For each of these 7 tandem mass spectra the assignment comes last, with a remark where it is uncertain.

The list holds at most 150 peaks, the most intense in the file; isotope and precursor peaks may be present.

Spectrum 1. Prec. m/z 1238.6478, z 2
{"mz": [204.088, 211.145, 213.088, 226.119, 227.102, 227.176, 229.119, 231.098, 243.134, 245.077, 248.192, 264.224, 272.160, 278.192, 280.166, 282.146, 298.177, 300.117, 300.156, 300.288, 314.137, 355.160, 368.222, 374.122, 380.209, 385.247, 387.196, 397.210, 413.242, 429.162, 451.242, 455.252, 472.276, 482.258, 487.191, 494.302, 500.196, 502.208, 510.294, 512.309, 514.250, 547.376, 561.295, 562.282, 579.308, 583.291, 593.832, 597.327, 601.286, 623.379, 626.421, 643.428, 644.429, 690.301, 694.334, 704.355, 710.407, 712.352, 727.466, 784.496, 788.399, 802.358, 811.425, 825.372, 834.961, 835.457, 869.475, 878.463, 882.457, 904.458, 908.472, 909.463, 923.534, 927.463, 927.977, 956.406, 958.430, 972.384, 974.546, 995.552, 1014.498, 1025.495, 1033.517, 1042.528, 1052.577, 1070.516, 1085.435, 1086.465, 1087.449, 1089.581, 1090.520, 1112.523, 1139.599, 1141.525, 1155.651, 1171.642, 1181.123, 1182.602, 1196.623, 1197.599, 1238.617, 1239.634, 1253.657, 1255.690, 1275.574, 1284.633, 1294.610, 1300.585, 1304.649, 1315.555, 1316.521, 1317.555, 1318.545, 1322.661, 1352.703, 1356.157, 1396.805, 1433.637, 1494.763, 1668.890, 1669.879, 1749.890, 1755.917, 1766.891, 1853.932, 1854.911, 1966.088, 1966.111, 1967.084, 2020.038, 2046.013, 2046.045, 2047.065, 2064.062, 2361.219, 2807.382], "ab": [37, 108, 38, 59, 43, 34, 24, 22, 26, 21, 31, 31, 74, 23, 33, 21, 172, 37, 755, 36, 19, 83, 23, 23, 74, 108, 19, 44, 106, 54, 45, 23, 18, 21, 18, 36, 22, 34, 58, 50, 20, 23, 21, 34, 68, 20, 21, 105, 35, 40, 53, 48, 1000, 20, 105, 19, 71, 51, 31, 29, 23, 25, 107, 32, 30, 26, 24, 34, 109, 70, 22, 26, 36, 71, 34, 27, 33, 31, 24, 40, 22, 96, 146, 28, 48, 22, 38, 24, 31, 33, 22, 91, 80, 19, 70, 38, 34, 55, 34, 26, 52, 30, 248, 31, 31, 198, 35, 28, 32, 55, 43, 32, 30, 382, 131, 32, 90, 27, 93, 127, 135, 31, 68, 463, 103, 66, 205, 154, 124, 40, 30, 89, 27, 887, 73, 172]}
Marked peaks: y2 +LK[Label:2H(4)] = 264.224; y5 +PSV = 547.376; y6 +P = 644.429; y8 +GT[Phospho] = 882.457; y10 +GI = 1052.577; y11 +S = 1139.599; y12 +G = 1196.623; y13 +G = 1253.657; y14 +V = 1352.703; y18 = 1766.891; y19 +S = 1853.932; y19 2+ = 927.463; y21 +PI = 2064.062; b3 +GEL = 300.156; b4 +I = 413.242; b5 +P = 510.294; b6 +I = 623.379; b7 +S = 710.407; b10 +PST = 995.552; y6-H2O = 626.421; y7-H3PO4 = 727.466; y8-H3PO4 = 784.496; y13-H3PO4 = 1155.651; y18-H3PO4 = 1668.890; y18-NH3 = 1749.890; y18-H3PO4 2+ = 834.961; y19-H3PO4 = 1755.917; y19-H3PO4 2+ = 878.463; y21-H3PO4 = 1966.088; y21-H2O = 2046.045; b3-H2O = 282.146; a3 = 272.160; a4 = 385.247; IP internal = 211.145; TE-H2O internal = 213.088; LI internal = 227.176; EV internal = 229.119; TE internal = 231.098; EL internal = 243.134; PIS-H2O internal = 280.166; PIS internal = 298.177; PPSVL internal = 494.302; PSTEV internal = 514.250; y18-H3PO4 2+ M+1 = 835.457; y21-H3PO4 M+1 = 1967.084; y21-H2O M+1 = 2047.065
Shortlist:
* GELIPISPSTEVGGSGIGT[Phospho]PPSVLK[Label:2H(4)]: 0.99
Modified residues: phosphorylation on T19 and a SILAC label on K25
Calculated mass: 2475.2811 Da
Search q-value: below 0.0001
Taxon: Homo sapiens

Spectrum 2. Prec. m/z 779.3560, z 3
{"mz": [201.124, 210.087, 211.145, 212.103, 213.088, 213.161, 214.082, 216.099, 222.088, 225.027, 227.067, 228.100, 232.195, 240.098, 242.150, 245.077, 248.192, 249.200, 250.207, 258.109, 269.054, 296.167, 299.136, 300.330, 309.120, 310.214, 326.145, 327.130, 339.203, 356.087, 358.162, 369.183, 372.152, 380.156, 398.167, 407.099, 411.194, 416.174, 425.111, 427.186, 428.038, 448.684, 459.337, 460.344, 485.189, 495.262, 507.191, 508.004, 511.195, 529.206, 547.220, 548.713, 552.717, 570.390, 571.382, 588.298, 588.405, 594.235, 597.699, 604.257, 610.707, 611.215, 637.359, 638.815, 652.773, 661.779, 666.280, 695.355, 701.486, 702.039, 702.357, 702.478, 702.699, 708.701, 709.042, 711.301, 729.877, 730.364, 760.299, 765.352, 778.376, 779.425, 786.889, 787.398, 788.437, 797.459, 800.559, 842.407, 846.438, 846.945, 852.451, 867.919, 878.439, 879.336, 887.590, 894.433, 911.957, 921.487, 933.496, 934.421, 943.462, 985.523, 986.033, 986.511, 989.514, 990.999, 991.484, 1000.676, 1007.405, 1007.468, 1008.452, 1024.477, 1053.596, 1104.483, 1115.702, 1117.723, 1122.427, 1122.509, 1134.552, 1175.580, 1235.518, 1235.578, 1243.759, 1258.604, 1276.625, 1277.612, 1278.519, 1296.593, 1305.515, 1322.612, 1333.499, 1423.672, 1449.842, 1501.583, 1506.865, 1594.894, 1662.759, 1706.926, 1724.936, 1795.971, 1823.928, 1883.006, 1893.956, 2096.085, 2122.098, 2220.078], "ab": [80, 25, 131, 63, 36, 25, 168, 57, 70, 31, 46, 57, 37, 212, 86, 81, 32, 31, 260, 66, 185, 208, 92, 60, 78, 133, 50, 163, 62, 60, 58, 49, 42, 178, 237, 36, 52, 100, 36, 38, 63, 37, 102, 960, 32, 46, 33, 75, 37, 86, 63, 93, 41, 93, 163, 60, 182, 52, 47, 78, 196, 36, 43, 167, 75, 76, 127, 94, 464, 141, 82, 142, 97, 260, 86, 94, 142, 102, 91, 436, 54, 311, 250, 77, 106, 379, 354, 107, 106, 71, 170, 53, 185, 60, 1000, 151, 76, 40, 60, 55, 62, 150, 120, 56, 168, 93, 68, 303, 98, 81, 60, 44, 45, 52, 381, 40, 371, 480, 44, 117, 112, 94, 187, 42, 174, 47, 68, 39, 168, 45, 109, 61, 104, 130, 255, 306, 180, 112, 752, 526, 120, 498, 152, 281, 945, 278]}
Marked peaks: y2 +VK[Label:2H(4)] = 250.207; y4 +PI = 460.344; y5 +Q = 588.405; y6 +I = 701.486; y7 +V = 800.559; y8 +S = 887.590; y9 +L = 1000.676; y10 +D = 1115.702; y11 +Q = 1243.759; y15 2+ = 846.438; y16 2+ +M = 911.957; y17 +A = 1893.956; y18 2+ +S = 990.999; b2 +S[Phospho]T = 269.054; b3 +S = 356.087; y2-H2O = 232.195; y5-NH3 = 571.382; y13-H3PO4 = 1449.842; y14-H3PO4 = 1506.865; y15-H3PO4 2+ = 797.459; y16-H3PO4 = 1724.936; y17-H3PO4 = 1795.971; y18-H3PO4 = 1883.006; y19-H3PO4 2+ = 985.523; b3-H3PO4 = 258.109; b4-H2O = 425.111; b5-H3PO4 = 416.174; b6-H3PO4 = 547.220; LS internal = 201.124; PI internal = 211.145; VI internal = 213.161; GS[Phospho] internal = 225.027; IQ internal = 242.150; PIV internal = 310.214; IQP internal = 339.203; y15 2+ M+1 = 846.945; y19-H3PO4 2+ M+1 = 986.033
Shortlist:
* S[Phospho]TSSAMSGS[Phospho]HQDLSVIQPIVK[Label:2H(4)]: 0.45
* S[Phospho]TSSAMS[Phospho]GSHQDLSVIQPIVK[Label:2H(4)]: 0.20
* ST[Phospho]SSAMSGS[Phospho]HQDLSVIQPIVK[Label:2H(4)]: 0.20
* ST[Phospho]SSAMS[Phospho]GSHQDLSVIQPIVK[Label:2H(4)]: 0.10
Too few site-determining ions to place the modification firmly.
Taxon: Homo sapiens

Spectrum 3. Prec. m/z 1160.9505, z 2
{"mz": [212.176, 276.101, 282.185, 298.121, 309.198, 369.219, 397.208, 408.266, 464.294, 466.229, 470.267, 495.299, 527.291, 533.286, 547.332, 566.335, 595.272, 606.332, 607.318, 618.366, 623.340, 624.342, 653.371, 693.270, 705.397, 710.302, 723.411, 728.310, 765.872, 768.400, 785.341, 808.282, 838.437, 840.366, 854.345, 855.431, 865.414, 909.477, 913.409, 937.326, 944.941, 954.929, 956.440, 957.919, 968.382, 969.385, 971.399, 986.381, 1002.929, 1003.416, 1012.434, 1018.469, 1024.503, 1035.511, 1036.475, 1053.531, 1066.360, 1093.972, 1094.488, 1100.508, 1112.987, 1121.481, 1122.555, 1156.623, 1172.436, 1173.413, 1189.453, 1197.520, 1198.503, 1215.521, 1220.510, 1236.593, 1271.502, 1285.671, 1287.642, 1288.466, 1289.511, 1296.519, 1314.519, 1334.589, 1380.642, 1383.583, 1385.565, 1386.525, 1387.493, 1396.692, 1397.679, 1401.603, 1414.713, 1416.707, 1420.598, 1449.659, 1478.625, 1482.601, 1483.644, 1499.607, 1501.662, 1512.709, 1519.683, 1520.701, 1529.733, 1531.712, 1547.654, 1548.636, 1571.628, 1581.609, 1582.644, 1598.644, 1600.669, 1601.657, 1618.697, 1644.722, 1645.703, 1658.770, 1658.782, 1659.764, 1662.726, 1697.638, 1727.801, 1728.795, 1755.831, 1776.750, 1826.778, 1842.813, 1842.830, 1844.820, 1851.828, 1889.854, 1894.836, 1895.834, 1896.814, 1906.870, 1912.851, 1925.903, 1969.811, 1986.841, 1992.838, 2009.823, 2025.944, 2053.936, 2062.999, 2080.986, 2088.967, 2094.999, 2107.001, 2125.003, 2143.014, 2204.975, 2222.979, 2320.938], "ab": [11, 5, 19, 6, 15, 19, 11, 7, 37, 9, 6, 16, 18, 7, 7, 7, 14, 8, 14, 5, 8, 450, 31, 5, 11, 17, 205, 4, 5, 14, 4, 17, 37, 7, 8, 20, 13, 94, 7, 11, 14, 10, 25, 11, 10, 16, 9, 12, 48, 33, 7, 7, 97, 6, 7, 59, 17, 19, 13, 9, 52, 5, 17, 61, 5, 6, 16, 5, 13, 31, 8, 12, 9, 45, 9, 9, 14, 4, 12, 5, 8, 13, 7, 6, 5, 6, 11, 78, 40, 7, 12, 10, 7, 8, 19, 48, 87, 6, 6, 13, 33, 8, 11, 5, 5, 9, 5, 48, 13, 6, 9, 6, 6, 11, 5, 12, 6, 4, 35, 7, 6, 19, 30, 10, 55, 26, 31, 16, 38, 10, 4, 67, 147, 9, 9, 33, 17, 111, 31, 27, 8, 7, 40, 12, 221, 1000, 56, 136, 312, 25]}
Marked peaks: y2 +QR[Label:13C(6)] = 309.198; y3 +V = 408.266; y4 +S = 495.299; y5 +A = 566.335; y6 +S = 653.371; y7 +D = 768.400; y8 +S = 855.431; y10 +PT = 1053.531; y12 +NS[Phospho] = 1334.589; y14 +GS = 1478.625; y10-H2O = 1035.511; y11-H3PO4 = 1122.555; y12-H3PO4 = 1236.593; y14-H3PO4 = 1380.642; y15-H3PO4 = 1547.654; y16-H3PO4 = 1618.697; y18-H3PO4 = 1776.750; y20-H3PO4 2+ = 1002.929; b3-H2O = 298.121; b11-H3PO4 = 1003.416
Shortlist:
* MSPMGTAS[Phospho]GSNS[Phospho]PTSDSASVQR[Label:13C(6)]: 0.45
* MSPMGTASGS[Phospho]NS[Phospho]PTSDSASVQR[Label:13C(6)]: 0.25
* MSPMGT[Phospho]ASGSNS[Phospho]PTSDSASVQR[Label:13C(6)]: 0.15
Too few site-determining ions to place the modification firmly.
Taxon: Homo sapiens

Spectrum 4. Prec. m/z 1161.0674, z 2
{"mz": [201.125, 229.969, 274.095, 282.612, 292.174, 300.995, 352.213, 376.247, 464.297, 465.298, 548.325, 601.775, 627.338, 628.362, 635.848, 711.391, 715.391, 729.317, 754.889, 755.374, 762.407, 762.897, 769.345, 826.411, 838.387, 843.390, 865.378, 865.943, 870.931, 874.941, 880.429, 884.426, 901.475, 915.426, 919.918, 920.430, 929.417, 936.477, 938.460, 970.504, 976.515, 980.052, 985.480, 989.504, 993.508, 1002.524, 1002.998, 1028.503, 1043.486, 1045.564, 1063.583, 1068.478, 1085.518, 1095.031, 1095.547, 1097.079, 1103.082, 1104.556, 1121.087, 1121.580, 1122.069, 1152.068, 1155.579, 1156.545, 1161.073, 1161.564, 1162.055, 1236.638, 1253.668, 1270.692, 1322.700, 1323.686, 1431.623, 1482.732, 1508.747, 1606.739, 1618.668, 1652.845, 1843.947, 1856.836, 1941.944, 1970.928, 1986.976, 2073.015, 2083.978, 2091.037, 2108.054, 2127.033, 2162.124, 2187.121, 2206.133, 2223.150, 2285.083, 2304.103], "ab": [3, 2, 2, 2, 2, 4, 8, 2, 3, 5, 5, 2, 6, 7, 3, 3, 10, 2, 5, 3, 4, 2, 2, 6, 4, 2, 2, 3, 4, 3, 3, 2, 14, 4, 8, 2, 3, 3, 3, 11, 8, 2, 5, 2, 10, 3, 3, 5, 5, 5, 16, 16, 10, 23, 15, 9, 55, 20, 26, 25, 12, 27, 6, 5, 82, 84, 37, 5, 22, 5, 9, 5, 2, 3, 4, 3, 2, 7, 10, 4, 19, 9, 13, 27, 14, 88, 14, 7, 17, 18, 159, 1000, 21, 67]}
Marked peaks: y3 +NSK[Label:2H(4)] = 352.213; y4 +I = 465.298; y5 +Y = 628.362; y6 +S = 715.391; y7 +W = 901.475; y8 +S[Phospho] = 1068.478; b2 +SI = 201.125; b8 = 976.515; b10 +R[Label:13C(6)]D = 1253.668; b10 2+ = 627.338; b12 +S[Phospho]W = 1606.739; b14 +SY = 1856.836; b15 2+ +I = 985.480; b16 +N = 2083.978; y8-H3PO4 = 970.504; y9-H3PO4 = 1085.518; y12-H3PO4 2+ = 762.407; y13-H3PO4 = 1652.845; b10-NH3 = 1236.638; b11-H3PO4 = 1322.700; b12-H3PO4 = 1508.747; b12-H3PO4 2+ = 754.889; b13-H2O 2+ = 838.387; b14-H2O 2+ = 919.918; b15-H3PO4 2+ = 936.477; b16-H3PO4 2+ = 993.508; b17-H3PO4 = 2073.015; parent-H2O 2+ = 1152.068; parent 2+ = 1161.073
Shortlist:
* SILQEENR[Label:13C(6)]R[Label:13C(6)]DS[Phospho]WSYINSK[Label:2H(4)]: 0.90
Modified residues: a heavy SILAC label on R8, a heavy SILAC label on R9, phosphorylation on S11 and a SILAC label on K18
Calculated mass: 2320.1190 Da
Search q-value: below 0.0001
Taxon: Homo sapiens

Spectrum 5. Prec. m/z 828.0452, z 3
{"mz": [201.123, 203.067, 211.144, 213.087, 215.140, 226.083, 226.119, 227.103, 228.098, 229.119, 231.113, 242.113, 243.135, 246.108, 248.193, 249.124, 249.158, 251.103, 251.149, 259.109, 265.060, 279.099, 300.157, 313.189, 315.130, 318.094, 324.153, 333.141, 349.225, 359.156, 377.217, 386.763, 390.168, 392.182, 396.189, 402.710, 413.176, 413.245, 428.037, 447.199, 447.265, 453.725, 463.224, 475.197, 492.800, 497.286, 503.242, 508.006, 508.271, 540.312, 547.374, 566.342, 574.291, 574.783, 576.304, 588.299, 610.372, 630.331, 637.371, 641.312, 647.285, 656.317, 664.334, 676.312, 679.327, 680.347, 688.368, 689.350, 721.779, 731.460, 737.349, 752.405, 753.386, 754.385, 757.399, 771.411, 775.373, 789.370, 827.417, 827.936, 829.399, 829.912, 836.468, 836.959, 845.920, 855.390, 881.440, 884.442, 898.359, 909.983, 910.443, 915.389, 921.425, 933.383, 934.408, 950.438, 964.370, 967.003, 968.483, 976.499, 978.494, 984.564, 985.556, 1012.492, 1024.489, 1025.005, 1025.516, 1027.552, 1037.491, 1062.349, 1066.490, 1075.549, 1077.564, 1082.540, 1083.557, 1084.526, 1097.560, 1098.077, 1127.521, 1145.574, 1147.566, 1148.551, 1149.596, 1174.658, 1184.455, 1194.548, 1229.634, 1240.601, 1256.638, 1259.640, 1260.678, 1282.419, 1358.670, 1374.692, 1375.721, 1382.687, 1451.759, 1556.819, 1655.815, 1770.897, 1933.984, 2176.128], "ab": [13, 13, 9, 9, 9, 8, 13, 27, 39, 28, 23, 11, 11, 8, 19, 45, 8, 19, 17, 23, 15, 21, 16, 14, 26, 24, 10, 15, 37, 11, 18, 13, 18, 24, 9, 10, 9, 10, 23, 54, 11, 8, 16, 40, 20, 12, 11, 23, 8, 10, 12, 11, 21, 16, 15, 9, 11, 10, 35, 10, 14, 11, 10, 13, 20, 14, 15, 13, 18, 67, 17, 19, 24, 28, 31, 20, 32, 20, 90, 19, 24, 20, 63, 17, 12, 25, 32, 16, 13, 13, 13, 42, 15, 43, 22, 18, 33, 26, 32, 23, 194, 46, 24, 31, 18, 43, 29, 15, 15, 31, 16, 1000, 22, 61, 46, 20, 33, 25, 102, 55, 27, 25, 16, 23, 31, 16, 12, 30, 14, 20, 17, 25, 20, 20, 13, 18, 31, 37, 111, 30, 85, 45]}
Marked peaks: y6 = 566.342; y7 +A = 637.371; y8 +D = 752.405; y9 +E = 881.440; y10 +P = 978.494; y11 +P = 1075.549; y15 2+ = 775.373; b3 +ALQ = 313.189; b8 = 933.383; y15-H3PO4 = 1451.759; b8-H2O = 915.389; PPE internal = 324.153; PS[Phospho]PL internal = 475.197
Shortlist:
* ALQNC[Carbamidomethyl]C[Carbamidomethyl]SVPS[Phospho]PLPPEDAGTGGLR[Label:13C(6)]: 0.90
Modified residues: carbamidomethylation on C5, carbamidomethylation on C6, phosphorylation on S10 and a heavy SILAC label on R23
Calculated mass: 2481.1125 Da
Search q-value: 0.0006
Taxon: Homo sapiens

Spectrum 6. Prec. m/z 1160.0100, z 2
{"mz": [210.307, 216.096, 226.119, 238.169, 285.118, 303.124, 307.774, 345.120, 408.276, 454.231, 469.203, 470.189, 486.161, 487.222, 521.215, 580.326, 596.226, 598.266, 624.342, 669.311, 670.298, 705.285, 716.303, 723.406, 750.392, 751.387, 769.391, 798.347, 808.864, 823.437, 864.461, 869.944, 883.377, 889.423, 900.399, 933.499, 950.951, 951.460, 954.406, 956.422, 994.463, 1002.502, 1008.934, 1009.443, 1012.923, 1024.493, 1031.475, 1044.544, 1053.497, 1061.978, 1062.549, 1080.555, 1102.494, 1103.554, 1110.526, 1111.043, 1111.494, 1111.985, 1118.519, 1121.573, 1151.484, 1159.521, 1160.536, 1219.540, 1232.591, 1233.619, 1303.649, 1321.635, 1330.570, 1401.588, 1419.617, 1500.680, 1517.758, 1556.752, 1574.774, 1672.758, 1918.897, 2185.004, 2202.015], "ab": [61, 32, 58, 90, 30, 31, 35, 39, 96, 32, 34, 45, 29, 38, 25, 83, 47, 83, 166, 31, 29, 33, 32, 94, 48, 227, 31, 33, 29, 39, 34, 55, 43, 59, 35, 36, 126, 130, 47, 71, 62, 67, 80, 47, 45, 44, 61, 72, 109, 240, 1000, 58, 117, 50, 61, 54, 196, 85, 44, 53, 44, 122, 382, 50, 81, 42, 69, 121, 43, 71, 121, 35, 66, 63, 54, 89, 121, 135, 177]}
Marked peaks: y2 +SK[Label:2H(4)] = 238.169; y4 +GI = 408.276; y6 +GD = 580.326; y8 +GN = 751.387; y9 +I = 864.461; y10 +S[Phospho] = 1031.475; y11 +S = 1118.519; y12 +T = 1219.540; y14 +AE = 1419.617; y17 +GPV = 1672.758; y20 2+ +PSC[Carbamidomethyl] = 1008.934; b2 +QS = 216.096; b3 +S = 303.124; b5 +PS = 487.222; b9 = 900.399; y10-H3PO4 = 933.499; y12-H3PO4 = 1121.573; y13-H2O = 1330.570; y14-H3PO4 = 1321.635; y15-H2O = 1500.680; y16-H3PO4 = 1517.758; y17-H3PO4 = 1574.774; y20-H3PO4 = 1918.897; b3-H2O = 285.118; b5-H2O = 469.203; b5-NH3 = 470.189; b9-NH3 = 883.377; b10-NH3 = 954.406; parent-NH3 2+ = 1151.484; PSC[Carbamidomethyl] internal = 345.120; PSC[Carbamidomethyl]GPV internal = 598.266; y20 2+ M+1 = 1009.443
Shortlist:
* QSSPSC[Carbamidomethyl]GPVAETSS[Phospho]IGNGDGISK[Label:2H(4)]: 0.90
* QSSPSC[Carbamidomethyl]GPVAETS[Phospho]SIGNGDGISK[Label:2H(4)]: 0.05
Too few site-determining ions to place the modification firmly.
Modified residues: carbamidomethylation on C6, phosphorylation on S14 and a SILAC label on K23
Calculated mass: 2318.0035 Da
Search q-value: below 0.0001
Taxon: Homo sapiens

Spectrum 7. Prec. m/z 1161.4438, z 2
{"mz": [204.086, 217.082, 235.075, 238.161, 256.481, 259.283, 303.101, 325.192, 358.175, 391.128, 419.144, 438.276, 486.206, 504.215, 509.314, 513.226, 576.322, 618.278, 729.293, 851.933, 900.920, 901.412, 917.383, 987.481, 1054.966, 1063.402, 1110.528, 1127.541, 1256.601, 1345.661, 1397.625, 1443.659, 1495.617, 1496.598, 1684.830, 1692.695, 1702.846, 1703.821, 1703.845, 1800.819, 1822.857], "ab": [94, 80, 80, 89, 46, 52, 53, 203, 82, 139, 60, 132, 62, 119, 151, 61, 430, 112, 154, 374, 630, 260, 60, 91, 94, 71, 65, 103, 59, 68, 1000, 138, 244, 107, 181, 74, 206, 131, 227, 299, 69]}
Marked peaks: y2 +GR[Label:13C(6)] = 238.161; y3 +S = 325.192; y4 +L = 438.276; y5 +A = 509.314; y9 = 987.481; y13 = 1495.617; b2 +SE = 217.082; b4 +SD = 419.144; y13-H3PO4 = 1397.625; y15-H3PO4 = 1692.695
Shortlist:
* SESDLS[Phospho]QPES[Phospho]DEEGYALSGR[Label:13C(6)]: 0.85
Modified residues: phosphorylation on S6, phosphorylation on S10 and a heavy SILAC label on R20
Calculated mass: 2320.8717 Da
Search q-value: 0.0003
Taxon: Homo sapiens

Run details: The sample was sourced from Homo sapiens. The study asks why CD22BBz CAR T-cells respond poorly to antigen-low leukemia, using SILAC phosphoproteomics. CD22BBz CAR Jurkat cells were co-incubated for 15 minutes with NALM6 cells expressing wild-type or low CD22. Heavy and light CAR-Jurkat cells were mixed per replicate, with label-flip in two of four replicates. Proteolysis: trypsin. Acquisition instrument: Q Exactive HF-X. Multiply charged fragments may be listed at their singly charged m/z, since the data were charge-deconvoluted.